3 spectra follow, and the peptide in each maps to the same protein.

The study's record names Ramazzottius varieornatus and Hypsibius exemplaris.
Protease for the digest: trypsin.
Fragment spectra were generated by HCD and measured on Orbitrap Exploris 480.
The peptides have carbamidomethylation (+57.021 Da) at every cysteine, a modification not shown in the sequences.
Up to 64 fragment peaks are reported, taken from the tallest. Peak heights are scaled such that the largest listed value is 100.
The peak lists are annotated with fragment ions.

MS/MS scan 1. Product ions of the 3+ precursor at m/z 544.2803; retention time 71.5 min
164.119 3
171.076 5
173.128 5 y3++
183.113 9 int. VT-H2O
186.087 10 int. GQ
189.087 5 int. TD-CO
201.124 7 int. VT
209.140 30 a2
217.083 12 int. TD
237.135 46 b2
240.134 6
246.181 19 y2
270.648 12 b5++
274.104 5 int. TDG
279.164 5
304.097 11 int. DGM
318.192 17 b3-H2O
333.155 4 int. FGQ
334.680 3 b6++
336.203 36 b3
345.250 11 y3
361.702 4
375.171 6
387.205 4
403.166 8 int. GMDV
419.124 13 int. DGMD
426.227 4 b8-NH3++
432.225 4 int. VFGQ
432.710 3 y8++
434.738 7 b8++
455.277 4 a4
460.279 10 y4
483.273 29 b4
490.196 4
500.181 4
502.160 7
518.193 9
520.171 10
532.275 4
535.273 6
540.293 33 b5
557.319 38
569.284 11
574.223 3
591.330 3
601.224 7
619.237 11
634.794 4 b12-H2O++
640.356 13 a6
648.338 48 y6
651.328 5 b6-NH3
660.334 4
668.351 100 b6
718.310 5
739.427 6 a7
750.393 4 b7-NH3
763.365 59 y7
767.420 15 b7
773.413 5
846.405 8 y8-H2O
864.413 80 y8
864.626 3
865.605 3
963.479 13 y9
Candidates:
  HVVFGQVTDGMDVVK 99%

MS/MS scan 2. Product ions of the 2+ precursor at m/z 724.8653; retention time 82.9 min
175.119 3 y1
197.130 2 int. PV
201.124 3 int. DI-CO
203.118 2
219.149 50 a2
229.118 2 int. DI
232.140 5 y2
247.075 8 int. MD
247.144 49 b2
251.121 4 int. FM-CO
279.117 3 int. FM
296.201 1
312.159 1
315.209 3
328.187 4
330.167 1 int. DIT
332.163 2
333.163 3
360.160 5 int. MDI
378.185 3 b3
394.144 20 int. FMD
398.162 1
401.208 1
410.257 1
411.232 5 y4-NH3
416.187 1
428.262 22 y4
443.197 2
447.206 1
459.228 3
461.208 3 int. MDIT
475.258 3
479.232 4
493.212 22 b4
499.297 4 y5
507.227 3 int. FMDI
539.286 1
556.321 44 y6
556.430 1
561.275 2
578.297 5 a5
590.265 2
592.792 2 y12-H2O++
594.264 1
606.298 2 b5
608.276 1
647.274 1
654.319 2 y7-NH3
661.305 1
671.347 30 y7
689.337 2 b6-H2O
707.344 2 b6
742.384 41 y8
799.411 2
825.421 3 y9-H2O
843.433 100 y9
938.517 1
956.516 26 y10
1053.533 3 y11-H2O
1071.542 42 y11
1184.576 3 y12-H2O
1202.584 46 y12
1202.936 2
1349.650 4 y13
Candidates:
  VFMDITADGAPVGR 99%

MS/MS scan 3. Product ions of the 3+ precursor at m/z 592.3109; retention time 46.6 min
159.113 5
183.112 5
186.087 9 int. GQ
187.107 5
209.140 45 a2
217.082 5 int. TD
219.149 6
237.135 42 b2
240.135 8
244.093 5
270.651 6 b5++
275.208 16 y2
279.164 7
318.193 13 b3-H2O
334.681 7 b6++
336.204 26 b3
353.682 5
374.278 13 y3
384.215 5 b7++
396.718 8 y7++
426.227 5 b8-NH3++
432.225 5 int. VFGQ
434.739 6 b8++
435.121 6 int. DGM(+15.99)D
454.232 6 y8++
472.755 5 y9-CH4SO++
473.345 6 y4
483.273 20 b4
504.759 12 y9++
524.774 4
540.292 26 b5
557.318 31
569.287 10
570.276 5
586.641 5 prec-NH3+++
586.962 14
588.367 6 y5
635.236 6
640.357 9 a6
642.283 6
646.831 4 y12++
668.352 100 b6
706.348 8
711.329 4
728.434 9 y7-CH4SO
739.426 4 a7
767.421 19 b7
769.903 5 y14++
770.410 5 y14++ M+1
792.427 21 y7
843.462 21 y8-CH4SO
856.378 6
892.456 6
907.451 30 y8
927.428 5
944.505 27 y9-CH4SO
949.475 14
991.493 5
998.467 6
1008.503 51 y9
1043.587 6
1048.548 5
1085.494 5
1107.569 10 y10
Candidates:
  HVVFGQVTDGM(+15.99)DVVKK 99%

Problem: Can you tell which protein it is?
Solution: Peptidyl-prolyl cis-trans isomerase (RvY_17896-1, A0A1D1W9H5, Ramazzottius varieornatus).

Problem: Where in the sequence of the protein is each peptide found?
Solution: VFMDITADGAPVGR (7-20), HVVFGQVTDGMDVVK (127-141), HVVFGQVTDGMDVVKK (127-142).

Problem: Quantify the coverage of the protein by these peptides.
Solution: Residue count: 30 covered of 165 total (18%).